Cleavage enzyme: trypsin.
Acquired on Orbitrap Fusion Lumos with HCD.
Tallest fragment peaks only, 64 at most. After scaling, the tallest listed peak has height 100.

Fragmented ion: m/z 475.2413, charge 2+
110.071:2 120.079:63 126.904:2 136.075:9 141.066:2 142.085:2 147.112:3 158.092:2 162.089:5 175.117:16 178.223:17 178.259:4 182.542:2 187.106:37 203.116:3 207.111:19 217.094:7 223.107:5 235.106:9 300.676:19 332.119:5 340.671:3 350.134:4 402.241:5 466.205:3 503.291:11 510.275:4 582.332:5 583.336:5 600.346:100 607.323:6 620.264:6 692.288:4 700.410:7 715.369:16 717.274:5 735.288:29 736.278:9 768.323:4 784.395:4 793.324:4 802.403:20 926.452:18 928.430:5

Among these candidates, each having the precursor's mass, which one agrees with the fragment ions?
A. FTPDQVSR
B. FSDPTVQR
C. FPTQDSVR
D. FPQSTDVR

(B)

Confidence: almost certain
Labelled peaks: y_5 600.346, immonium F 120.079, y_7 802.403, a_2 207.111, y_5++ 300.676, y_6 715.369, y_1 175.117, y_4 503.291, b_2 235.106, b_2-H2O 217.094, b_3-H2O 332.119, y_3 402.241, y_5-H2O 582.332, b_3 350.134, y_7-H2O 784.395, y_1-NH3 158.092